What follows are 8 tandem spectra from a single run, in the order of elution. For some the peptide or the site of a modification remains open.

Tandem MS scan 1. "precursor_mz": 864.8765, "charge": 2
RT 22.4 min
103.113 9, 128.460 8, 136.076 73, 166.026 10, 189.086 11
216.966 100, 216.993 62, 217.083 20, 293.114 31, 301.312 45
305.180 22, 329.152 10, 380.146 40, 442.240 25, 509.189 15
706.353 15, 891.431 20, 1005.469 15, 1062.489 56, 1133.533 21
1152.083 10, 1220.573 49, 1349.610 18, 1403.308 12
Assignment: TDYESAGNNATYHGTK (confidence 0.99)
Protein match: Catenin delta-2 (Ctnnd2, O35927); Neutral mass: 1727.738 Da; Residues the ladder does not order: T1-D2, N9-A10, T11-Y12, G14-K16
Annotation: 136.08 (imm(Y)) | 189.09 (a2) | 217.08 (b2) | 293.11 (internal-YE) | 305.18 (y3) | 380.15 (b3) | 442.24 (y4) | 509.19 (b4) | 706.35 (y6) | 891.43 (y8) | 1005.47 (y9) | 1062.49 (y10) | 1133.53 (y11) | 1220.57 (y12) | 1349.61 (y13)

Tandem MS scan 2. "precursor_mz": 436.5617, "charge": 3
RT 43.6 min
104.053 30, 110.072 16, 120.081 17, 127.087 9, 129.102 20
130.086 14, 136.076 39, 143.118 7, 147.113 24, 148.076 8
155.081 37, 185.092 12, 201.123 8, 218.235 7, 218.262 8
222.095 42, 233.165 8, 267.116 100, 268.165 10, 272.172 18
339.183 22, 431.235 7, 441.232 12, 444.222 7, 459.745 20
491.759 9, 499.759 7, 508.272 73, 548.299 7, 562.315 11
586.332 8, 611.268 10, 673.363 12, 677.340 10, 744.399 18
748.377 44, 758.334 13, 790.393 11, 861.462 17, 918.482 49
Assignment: DPLTHASNSLPR (confidence 0.90)
Protein match: Spastin (Spast, Q9QYY8); Neutral mass: 1306.663 Da; Residues the ladder does not order: D1-P2, N8-L10, P11-R12
Annotation: 110.07 (imm(H)) | 185.09 (a2) | 272.17 (y2) | 441.23 (y8++) | 491.76 (y9++) | 548.30 (y10++) | 586.33 (y5) | 673.36 (y6) | 744.40 (y7)

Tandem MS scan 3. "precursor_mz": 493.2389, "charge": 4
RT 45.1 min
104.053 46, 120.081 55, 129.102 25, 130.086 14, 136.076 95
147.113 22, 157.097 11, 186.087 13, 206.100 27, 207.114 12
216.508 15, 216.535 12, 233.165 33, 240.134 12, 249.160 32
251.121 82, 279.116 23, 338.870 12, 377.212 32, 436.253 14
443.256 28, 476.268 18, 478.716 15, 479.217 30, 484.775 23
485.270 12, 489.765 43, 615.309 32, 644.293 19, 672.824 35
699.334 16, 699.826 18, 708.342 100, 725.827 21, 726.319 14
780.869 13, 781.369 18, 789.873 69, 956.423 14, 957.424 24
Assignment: MFLYADNEDRAGRFHK (confidence 0.90)
Protein match: Vacuolar protein sorting-associated protein VTA1 homolog (Vta1, Q9CR26); Neutral mass: 1968.926 Da; Residues the ladder does not order: M1-F2, N7-D9, R10-H15
Annotation: 104.05 (imm(M)) | 120.08 (imm(F)) | 129.10 (y1-H2O) | 130.09 (y1-NH3) | 136.08 (imm(Y)) | 147.11 (y1) | 251.12 (a2) | 279.12 (b2) | 436.25 (y7++) | 615.31 (y10++) | 672.82 (y11++) | 699.33 (y12-H2O++) | 699.83 (y12-NH3++) | 708.34 (y12++) | 780.87 (y13-H2O++) | 781.37 (y13-H2O++ isotope) | 789.87 (y13++)

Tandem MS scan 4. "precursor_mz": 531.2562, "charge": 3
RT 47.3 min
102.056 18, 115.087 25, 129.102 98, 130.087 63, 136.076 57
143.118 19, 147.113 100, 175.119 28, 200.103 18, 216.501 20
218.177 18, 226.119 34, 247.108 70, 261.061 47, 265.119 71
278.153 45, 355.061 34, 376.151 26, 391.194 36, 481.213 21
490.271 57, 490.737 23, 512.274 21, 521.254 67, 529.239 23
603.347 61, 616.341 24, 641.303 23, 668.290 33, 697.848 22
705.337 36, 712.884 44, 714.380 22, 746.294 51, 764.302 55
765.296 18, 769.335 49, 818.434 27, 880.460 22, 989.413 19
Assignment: EYRPCDPQLVSER (confidence 0.90)
Protein match: Spectrin beta chain (Sptbn2, Q68FG2); Neutral mass: 1590.747 Da; Residues the ladder does not order: E1-D6, P7-Q8, L9-V10, S11-E12
Annotation: 102.06 (a1) | 136.08 (imm(Y)) | 175.12 (y1) | 265.12 (a2) | 391.19 (y3) | 529.24 (b4-NH3) | 603.35 (y5) | 714.38 (y6-NH3) | 746.29 (b6-H2O) | 764.30 (b6) | 989.41 (b8)

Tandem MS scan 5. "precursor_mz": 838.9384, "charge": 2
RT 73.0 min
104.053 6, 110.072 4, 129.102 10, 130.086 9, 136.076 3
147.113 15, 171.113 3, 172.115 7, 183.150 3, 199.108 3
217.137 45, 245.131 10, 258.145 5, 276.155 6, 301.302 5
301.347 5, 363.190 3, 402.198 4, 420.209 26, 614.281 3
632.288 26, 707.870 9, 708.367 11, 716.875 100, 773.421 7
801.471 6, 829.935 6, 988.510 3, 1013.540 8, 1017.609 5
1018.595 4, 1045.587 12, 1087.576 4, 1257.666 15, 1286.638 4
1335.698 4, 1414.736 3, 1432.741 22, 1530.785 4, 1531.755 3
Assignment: MLPTFVRSIPDGSEK (confidence 0.99)
Protein match: Hexokinase-1 (Hk1, P17710); Neutral mass: 1675.862 Da; Residues the ladder does not order: T4-F5, R7-I9, P10-D11
Annotation: 104.05 (imm(M)) | 129.10 (y1-H2O) | 130.09 (y1-NH3) | 147.11 (y1) | 171.11 (internal-PT-CO) | 199.11 (internal-PT) | 217.14 (a2) | 245.13 (b2) | 258.15 (y2-H2O) | 276.16 (y2) | 363.19 (y3) | 402.20 (y4-H2O) | 420.21 (y4) | 614.28 (y6-H2O) | 632.29 (y6) | 707.87 (y13-H2O++) | 708.37 (y13-NH3++) | 716.88 (y13++) | 773.42 (y14++) | 829.94 (precursor-H2O++) | 988.51 (y9) | 1045.59 (b9) | 1087.58 (y10) | 1257.67 (b11) | 1335.70 (y12) | 1414.74 (y13-H2O) | 1432.74 (y13)

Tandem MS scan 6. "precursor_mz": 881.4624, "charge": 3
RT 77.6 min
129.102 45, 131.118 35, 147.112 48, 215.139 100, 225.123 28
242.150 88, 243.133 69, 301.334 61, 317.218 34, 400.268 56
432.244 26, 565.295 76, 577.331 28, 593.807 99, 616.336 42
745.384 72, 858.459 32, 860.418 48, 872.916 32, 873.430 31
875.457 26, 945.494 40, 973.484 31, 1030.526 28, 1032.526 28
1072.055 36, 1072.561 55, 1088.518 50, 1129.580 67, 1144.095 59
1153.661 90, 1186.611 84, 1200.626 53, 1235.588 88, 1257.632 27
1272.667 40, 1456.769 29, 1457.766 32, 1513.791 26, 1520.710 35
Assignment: EILGSPQRLYDLAGPSSIESEPRK (confidence 0.99)
Protein match: Brefeldin A-inhibited guanine nucleotide-exchange protein 3 (Arfgef3, Q3UGY8); Neutral mass: 2641.365 Da; Residues the ladder does not order: E1-I2, G4-S5, P6-D11, S20-E21, P22-R23
Annotation: 129.10 (y1-H2O) | 147.11 (y1) | 215.14 (a2) | 225.12 (b2-H2O) | 242.15 (internal-LAG) | 243.13 (b2) | 400.27 (y3) | 432.24 (b8-H2O++) | 565.30 (y10++) | 593.81 (y11++) | 616.34 (y5) | 745.38 (y6) | 858.46 (y7) | 875.46 (precursor-H2O+++) | 945.49 (y8) | 1032.53 (y9) | 1072.06 (y19++) | 1072.56 (y19++ isotope) | 1129.58 (y10) | 1144.10 (y21++) | 1186.61 (y11) | 1200.63 (y22++) | 1257.63 (y12) | 1272.67 (b11) | 1456.77 (b13) | 1457.77 (b13 isotope) | 1513.79 (b14)

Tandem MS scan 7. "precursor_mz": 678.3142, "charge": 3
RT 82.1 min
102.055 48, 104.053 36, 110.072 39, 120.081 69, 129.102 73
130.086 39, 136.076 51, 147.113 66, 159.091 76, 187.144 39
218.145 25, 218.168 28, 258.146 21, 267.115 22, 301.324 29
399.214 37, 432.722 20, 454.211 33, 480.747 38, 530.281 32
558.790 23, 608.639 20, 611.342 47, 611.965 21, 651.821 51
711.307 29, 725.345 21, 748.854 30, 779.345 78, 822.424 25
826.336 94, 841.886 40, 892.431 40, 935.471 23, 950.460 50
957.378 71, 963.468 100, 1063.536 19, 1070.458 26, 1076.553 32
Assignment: WYRTGDIALMDEQGFCK (confidence 0.99)
Protein match: Medium-chain acyl-CoA ligase ACSF2, mitochondrial (Acsf2, Q8VCW8); Neutral mass: 2031.921 Da; Residues the ladder does not order: W1-D6, E12-Q13, G14-C16
Annotation: 102.06 (imm(E)) | 104.05 (imm(M)) | 120.08 (imm(F)) | 129.10 (y1-H2O) | 130.09 (y1-NH3) | 136.08 (imm(Y)) | 147.11 (y1) | 159.09 (imm(W)) | 454.21 (y4) | 711.31 (y6) | 779.35 (b6) | 826.34 (y7) | 892.43 (b7) | 935.47 (a8) | 957.38 (y8) | 963.47 (b8) | 1070.46 (y9) | 1076.55 (b9)

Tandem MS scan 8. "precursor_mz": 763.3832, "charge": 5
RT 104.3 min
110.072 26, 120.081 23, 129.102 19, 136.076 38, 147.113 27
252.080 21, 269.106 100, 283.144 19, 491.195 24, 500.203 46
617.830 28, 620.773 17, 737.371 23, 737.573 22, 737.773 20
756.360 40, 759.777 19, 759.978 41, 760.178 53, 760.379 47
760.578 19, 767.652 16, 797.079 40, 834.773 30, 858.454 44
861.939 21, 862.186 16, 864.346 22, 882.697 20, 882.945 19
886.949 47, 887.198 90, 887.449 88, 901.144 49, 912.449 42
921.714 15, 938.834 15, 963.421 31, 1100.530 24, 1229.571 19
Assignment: MHTTFEHDIQALGTQVRQLQEDAARLQAAYAGDK (confidence 0.60)
Neutral mass: 3811.880 Da
Annotation: 110.07 (imm(H)) | 120.08 (imm(F)) | 129.10 (y1-H2O) | 136.08 (imm(Y)) | 147.11 (y1) | 269.11 (b2) | 491.20 (b8-H2O++) | 500.20 (b8++) | 617.83 (y12++) | 620.77 (b10++) | 759.78 (precursor-H2O^5) | 759.98 (precursor-NH3^5) | 760.18 (precursor-NH3^5 isotope) | 760.38 (precursor-NH3^5 2nd isotope) | 760.58 (precursor-NH3^5 3rd isotope) | 797.08 (y22+++) | 834.77 (y23+++) | 858.45 (y24+++) | 901.14 (y25+++) | 938.83 (y26+++)
Apparently also in the isolation window: WGEAGAEYVVESTGVFTTMEK/3 at m/z 764.36, with 756.36 (y6) | 864.35 (b8) | 912.45 (y8) | 963.42 (b9) | 1100.53 (y10) | 1229.57 (y11)

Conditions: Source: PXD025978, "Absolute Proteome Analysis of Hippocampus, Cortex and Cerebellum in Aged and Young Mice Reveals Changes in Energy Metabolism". The sample under study is from Mus musculus. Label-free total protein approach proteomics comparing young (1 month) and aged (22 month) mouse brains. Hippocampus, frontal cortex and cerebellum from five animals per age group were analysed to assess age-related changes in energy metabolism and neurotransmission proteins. Experimental condition: strain: C57BL/10J; extract: SDS lysate, MED FASP LysC and trypsin digest. Cleavage enzyme: trypsin. Spectra were recorded on Q Exactive HF using HCD fragmentation.